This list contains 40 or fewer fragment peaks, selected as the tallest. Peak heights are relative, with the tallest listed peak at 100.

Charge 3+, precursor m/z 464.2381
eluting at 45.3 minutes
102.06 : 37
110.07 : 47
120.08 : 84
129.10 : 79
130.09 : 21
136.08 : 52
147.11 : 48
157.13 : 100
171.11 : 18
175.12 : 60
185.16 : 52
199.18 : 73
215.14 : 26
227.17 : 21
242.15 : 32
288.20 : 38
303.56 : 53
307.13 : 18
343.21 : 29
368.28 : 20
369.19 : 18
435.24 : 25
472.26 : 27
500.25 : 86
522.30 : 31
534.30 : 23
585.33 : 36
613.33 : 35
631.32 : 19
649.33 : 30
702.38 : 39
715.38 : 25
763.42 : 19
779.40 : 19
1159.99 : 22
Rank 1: DREVIEDVM[Oxidation]LR
Estimated confidence: very strong
Modified residues: oxidation on M9 | Precursor mass error: +0.2 ppm | Share of listed intensity explained: 26% | Bonds covered: 7 of 10 | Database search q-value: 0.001 | Protein: ENDOD1 protein (ENDOD1, A7YY77) | Residues: 242-252 | Observed mass: 1389.692 Da
Labelled peaks:
102.06 : 37 = immonium E
110.07 : 47 = ?
120.08 : 84 = ?
129.10 : 79 = ?
130.09 : 21 = ?
136.08 : 52 = ?
147.11 : 48 = ?
157.13 : 100 = ?
171.11 : 18 = ?
175.12 : 60 = y1
185.16 : 52 = ?
199.18 : 73 = ?
215.14 : 26 = ?
227.17 : 21 = ?
242.15 : 32 = ?
288.20 : 38 = y2
303.56 : 53 = ?
307.13 : 18 = ?
343.21 : 29 = ?
368.28 : 20 = ?
369.19 : 18 = ?
435.24 : 25 = y3
472.26 : 27 = ?
500.25 : 86 = b4
522.30 : 31 = ?
534.30 : 23 = y4
585.33 : 36 = ?
613.33 : 35 = b5
631.32 : 19 = y5-H2O
649.33 : 30 = y5
702.38 : 39 = ?
715.38 : 25 = ?
763.42 : 19 = ?
779.40 : 19 = ?
1159.99 : 22 = ?

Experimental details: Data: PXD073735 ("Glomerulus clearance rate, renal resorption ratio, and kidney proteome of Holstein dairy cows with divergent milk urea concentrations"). The sample originates from Bos taurus. Recorded for this sample: strain: German Holstein; material: kidney cortex and medulla; medium: total mixed ration, 15% crude protein. The proteins underwent trypsin digestion. Instrument: Q Exactive HF.